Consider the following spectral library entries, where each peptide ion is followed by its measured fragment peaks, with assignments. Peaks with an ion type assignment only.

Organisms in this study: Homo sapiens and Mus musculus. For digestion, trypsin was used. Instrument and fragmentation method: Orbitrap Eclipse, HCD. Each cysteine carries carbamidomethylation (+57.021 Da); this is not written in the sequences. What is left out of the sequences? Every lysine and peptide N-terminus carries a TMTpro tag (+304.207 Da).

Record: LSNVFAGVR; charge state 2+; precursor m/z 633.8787
120.08 69 imm(F)
158.09 33 y1-17
175.12 100 y1
257.16 11 y2-17
276.14 10 FAG internal
301.15 17 SNV internal
305.22 75 tag ion
314.18 17 y3-17
331.21 14 y3
385.22 12 y4-17
390.30 29 a1
418.30 56 b1
505.33 15 b2
532.29 10 y5-17
549.32 19 y5
619.38 39 b3
718.44 47 b4
849.46 15 y8
865.51 12 b5
Est. probability: 0.99

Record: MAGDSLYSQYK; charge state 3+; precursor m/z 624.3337
136.08 98 imm(Y)
216.10 10 SQ internal
223.11 4 YS-28 internal
233.09 3 YS-18 internal
244.09 2 AGD internal
251.10 5 YS internal
305.21 19 tag ion
408.26 6 a1
436.25 28 b1
451.32 94 y1
507.29 20 b2
564.31 12 b3
614.38 55 y2
679.34 59 b4
724.43 3 y3-18
725.41 12 y3-17
738.38 12 a5
742.44 7 y3
748.36 43 b5-18
766.37 100 b5
812.45 3 y4-17
829.47 15 y4
851.46 18 a6
861.45 16 b6-18
879.46 46 b6
1042.52 3 b7
1111.54 2 b8-18
Est. probability: 0.99

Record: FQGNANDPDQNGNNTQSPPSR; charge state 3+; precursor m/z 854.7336
172.07 6 GN internal
175.12 19 y1
185.09 7 SP internal
202.12 5 TQ-28 internal
213.09 15 DP internal
230.11 10 TQ internal
301.11 5 AND internal
305.21 17 tag ion
341.15 8 PDQ internal
342.18 10 y3-17
359.20 17 y3
424.29 15 a1
438.25 7 y4-18
439.23 37 y4-17
452.28 48 b1
456.26 100 y4
526.26 5 y5-17
543.29 40 y5
552.35 4 a2
580.34 25 b2
637.36 17 b3
654.32 6 y6-17
671.35 9 y6
723.41 10 a4
751.41 29 b4
772.39 16 y7
794.45 7 a5
822.44 13 b5
869.41 7 y8-17
886.44 16 y8
919.46 5 b6-17
936.48 19 b6
1000.48 8 y9
1034.49 12 b7-17
1051.51 23 b7
1057.50 26 y10
1154.52 7 y11-17
1171.54 22 y11
1282.58 17 y12-17
1299.61 6 y12
1414.63 4 y13
1511.69 9 y14
Est. probability: 0.99